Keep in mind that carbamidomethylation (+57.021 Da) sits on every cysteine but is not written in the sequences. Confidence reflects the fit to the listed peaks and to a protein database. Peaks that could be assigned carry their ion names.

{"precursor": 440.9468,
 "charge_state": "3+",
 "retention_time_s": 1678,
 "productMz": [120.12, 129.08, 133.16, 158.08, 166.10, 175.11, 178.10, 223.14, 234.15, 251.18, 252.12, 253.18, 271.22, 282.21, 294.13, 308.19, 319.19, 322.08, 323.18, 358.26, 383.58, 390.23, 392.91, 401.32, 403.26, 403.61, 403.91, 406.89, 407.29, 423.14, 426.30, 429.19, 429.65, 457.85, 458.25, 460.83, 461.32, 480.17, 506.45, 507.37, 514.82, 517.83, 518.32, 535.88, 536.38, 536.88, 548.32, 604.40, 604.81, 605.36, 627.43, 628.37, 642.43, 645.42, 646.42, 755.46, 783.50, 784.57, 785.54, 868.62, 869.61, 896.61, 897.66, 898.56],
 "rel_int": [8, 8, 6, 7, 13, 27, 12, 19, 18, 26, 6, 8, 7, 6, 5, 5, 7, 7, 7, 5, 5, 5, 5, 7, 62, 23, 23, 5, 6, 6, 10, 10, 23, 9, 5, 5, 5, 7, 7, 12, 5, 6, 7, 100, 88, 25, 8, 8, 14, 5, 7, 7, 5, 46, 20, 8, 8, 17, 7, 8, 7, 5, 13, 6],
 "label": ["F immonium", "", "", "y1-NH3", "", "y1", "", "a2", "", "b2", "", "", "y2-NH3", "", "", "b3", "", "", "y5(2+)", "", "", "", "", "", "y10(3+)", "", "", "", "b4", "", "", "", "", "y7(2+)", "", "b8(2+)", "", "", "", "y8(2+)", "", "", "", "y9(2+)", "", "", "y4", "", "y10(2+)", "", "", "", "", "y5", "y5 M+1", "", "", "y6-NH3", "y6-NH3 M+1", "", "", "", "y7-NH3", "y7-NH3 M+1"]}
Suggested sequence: LHGVLRPFLLR
Probability correct: 99%
Modified residues: none
Calculated monoisotopic mass: 1319.8190 Da
Intensity explained: 49%
Bonds covered: 8 of 10
Protein: Uncharacterized protein (CHLRE_14g618860v5, A0A2K3CXU2)
Protein positions: 1339-1349
Species: Chlamydomonas reinhardtii
Observed mass: 1319.819 Da
Order not fixed by the main ion series: L5-R6

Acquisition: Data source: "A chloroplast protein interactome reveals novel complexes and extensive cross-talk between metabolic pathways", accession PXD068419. Source species: Chlamydomonas reinhardtii. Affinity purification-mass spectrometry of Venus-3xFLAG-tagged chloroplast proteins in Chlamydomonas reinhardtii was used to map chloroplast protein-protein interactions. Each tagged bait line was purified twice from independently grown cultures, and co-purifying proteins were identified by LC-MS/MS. The sample: material: cells; genotype: expressing Venus-3xFLAG-tagged chloroplast protein; treatment: anti-FLAG affinity purification; medium: TP medium, air bubbling, 150 umol photons m-2 s-1 light; extract: FLAG pull-down eluate, in-gel tryptic digest. The protein sample was treated with trypsin for digestion. Instrument: Orbitrap Fusion Lumos. The fragment scans are low resolution (about ±0.5 m/z).